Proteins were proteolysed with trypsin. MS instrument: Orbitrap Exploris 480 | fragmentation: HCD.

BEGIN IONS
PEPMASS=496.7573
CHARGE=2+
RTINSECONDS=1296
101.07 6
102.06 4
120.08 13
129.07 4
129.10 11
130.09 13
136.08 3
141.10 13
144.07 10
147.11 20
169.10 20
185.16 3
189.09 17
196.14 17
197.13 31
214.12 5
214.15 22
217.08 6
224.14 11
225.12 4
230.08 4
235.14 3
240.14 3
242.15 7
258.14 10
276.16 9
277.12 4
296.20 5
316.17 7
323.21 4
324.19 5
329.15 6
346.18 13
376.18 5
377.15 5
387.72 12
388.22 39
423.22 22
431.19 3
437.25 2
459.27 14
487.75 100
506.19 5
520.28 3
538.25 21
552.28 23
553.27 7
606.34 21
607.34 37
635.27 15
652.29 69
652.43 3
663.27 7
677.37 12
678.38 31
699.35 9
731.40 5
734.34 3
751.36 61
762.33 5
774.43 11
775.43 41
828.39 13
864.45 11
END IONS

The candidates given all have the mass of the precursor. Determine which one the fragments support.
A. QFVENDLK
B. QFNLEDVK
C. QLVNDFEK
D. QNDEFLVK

C, peptide QLVNDFEK. Compare the matched b and y ions: 2 for A, 2 for B, 9 for C and 2 for D.

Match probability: 0.99
Peak annotations:
- a1, 101.07
- Imm-E, 102.06
- Imm-F, 120.08
- y1-H2O, 129.10
- y1-NH3, 130.09
- y1, 147.11
- int. VN, 214.12
- a2, 214.15
- b2-H2O, 224.14
- b2-NH3, 225.12
- int. ND, 230.08
- b2, 242.15
- y2-H2O, 258.14
- y2, 276.16
- int. FE, 277.12
- b3-H2O, 323.21
- b3-NH3, 324.19
- int. VND, 329.15
- y6++, 376.18
- int. NDF, 377.15
- y3, 423.22
- b4-H2O, 437.25
- precursor-H2O++, 487.75
- int. NDFE, 506.19
- y4, 538.25
- b5-H2O, 552.28
- y5-NH3, 635.27
- y5, 652.29
- b6-H2O, 699.35
- y6-NH3, 734.34
- y6, 751.36
- b7-H2O, 828.39
- y7, 864.45
Apparently also in the isolation window: DTPAFIGNR (2+), giving b2 217.08, y3 346.18, y4 459.27, y5 606.34, y6 677.37